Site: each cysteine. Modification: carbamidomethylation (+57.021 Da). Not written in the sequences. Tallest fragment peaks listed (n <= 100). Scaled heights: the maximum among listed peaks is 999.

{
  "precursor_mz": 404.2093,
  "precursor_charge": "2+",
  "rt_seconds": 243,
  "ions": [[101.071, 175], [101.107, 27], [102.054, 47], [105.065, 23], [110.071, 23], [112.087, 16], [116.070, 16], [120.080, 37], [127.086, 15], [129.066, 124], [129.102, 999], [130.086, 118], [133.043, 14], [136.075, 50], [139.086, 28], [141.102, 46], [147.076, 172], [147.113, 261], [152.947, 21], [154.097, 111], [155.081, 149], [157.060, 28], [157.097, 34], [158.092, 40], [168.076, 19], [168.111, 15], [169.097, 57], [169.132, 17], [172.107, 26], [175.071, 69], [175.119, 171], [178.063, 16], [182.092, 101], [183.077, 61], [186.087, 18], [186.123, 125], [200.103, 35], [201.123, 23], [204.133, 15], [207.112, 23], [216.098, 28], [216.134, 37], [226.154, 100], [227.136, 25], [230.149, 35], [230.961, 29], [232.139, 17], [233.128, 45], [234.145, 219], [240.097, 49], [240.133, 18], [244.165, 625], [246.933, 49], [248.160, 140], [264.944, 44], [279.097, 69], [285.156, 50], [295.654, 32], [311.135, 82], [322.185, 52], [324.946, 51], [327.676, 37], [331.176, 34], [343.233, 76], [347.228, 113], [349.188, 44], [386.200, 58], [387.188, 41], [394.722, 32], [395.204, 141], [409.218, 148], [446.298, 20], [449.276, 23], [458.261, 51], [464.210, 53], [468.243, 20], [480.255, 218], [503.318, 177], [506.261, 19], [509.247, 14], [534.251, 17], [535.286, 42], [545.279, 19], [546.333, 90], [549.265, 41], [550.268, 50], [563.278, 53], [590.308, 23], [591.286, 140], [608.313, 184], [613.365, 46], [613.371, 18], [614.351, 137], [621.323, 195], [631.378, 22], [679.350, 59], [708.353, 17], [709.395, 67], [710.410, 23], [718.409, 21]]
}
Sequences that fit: {"QAQASFR": "99%"}
Mods: none
Calculated mass: 806.4035 Da
Intensity explained: 23%
Bonds covered: 6 of 6
Order not shown by the fragments: none
What each peak is: 480.255 y4, 608.313 y5, 101.071 a1, 175.119 y1, 409.218 y3, 395.204 parent-H2O++, 591.286 y5-NH3, 182.092 b2-H2O, 311.135 b3-NH3, 183.077 b2-NH3, 679.350 y6, 322.185 y2, 158.092 y1-NH3, 120.080 F immonium, 200.103 b2, 331.176 y6-H2O++, 295.654 y5-H2O++, 172.107 a2, 590.308 y5-H2O, 112.087 R-NH3 immonium
Another precursor seems to contribute: GKYDVPK (2+, m/z 403.72): 147.113 y1, 186.123 b2, 244.165 y2, 343.233 y3, 349.188 b3, 458.261 y4, 464.210 b4, 563.278 b5, 621.323 y5

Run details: The digesting enzyme was trypsin. The measurements were made on Orbitrap Fusion Lumos.